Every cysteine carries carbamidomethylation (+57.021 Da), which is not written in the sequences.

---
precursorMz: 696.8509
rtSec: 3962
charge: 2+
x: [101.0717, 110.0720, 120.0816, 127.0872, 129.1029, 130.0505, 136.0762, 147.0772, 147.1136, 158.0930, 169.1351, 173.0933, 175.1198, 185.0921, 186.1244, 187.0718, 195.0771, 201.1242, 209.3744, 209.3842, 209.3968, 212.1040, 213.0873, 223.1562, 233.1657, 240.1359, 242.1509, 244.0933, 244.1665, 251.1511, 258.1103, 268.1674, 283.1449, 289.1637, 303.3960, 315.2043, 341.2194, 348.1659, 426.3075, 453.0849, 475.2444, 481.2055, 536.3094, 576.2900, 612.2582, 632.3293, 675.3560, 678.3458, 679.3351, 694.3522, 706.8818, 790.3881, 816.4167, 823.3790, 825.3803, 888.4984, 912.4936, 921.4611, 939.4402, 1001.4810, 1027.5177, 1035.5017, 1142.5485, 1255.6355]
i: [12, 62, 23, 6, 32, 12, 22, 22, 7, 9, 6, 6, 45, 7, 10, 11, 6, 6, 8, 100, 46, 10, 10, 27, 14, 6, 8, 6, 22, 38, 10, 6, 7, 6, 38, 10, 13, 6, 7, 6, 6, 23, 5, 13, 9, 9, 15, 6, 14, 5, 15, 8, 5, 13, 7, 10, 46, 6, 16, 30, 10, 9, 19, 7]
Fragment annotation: {"y1 +R": 175.1198, "y8": 912.4936, "y9 +D": 1027.5177, "y10 +D": 1142.5485, "y11 +L": 1255.6355, "b2 +HL": 251.1511, "b4 +DD": 481.2055, "y1-NH3": 158.0930, "b3-H2O": 348.1659, "a2": 223.1562, "immonium Q": 101.0717, "immonium H": 110.0720}
Call: HLDDPANQDIVR (90%)
PTMs: none
Precursor mass error: +5.7 ppm
Intensity explained: 30%
Source protein: Aconitate hydratase, mitochondrial (mAcon1, Q9VIE8)
Residues: 80-91
Measured neutral mass: 1391.687 Da

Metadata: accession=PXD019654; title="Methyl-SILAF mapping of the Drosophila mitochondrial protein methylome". Sample species: Drosophila melanogaster. The sample was digested using trypsin. Note that fragmentation was by HCD.